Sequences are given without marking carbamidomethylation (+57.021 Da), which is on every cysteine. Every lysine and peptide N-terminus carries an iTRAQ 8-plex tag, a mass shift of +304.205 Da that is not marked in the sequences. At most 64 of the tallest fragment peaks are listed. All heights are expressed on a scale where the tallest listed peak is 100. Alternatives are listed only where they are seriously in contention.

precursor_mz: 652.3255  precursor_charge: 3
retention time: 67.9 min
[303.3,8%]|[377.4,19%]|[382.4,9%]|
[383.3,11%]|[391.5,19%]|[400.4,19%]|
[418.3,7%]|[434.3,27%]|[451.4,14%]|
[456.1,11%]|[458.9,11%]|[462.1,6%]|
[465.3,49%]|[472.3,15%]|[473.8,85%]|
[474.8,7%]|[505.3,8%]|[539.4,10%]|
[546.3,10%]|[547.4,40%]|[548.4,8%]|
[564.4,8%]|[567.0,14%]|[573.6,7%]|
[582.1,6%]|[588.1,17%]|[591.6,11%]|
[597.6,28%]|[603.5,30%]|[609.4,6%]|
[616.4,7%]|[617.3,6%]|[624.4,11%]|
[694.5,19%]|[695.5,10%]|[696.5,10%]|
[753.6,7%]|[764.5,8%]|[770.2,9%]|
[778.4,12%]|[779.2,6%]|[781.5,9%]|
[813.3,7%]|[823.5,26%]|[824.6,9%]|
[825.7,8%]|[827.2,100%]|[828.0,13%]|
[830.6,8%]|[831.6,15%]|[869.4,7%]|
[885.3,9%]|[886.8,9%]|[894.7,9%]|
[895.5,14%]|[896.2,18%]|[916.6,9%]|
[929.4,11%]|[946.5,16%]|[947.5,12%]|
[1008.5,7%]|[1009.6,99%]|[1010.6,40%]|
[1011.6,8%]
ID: ELFEADPERFNHF
Confidence in the match: 99%
Next best: n/a
Modifications: only the fixed ones | Monoisotopic mass: 1953.9528 Da | Mass error: +1.0 ppm | Cleavages seen: 10 of 12 | Protein: Glucose-6-phosphate isomerase (Gpi, Q6P6V0) | Location: 28-40
Fragment matches: y2 303.3, y4 564.4, y7 946.5, y7^2+ 473.8, y9^2+ 567.0, b1 434.3, b2 547.4, b3 694.5, b4 823.5, b5 894.7, b6 1009.6, b6^2+ 505.3, b10^2+ 770.2, b11^2+ 827.2, b12^2+ 895.5, y4-H2O 546.3, b8-H2O^2+ 609.4, b2 13C 548.4, b3 13C 695.5, b4 13C 824.6, y7 13C 947.5, b6 13C 1010.6

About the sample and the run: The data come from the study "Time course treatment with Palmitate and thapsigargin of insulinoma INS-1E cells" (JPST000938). The sample was taken from Rattus rattus. Sample details: material: INS-1E insulinoma cells; strain: INS-1E. Digestion enzyme: trypsin. Precursors were fragmented using CID; instrument: LTQ Orbitrap Velos. MS2 resolution: low (0.5 m/z tolerance).